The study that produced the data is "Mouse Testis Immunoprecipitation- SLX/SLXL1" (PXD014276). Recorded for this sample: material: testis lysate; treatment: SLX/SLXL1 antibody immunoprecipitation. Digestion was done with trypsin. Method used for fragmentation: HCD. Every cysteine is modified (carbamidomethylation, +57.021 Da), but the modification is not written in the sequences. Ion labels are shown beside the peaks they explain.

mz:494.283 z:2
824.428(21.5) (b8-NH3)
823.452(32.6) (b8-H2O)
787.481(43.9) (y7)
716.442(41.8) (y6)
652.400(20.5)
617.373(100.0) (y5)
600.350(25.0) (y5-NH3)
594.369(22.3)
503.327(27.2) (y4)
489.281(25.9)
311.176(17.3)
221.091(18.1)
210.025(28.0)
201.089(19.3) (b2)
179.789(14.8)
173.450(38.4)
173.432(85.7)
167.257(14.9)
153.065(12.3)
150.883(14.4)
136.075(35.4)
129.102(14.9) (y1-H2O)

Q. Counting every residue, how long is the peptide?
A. Peptide length = 9 residues.

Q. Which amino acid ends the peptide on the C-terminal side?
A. That is lysine (K).

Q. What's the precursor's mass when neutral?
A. (m/z − 1.00728) × 2 = 986.551 Da.

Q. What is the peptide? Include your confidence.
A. EAAVNSLRK
Conf.: 99%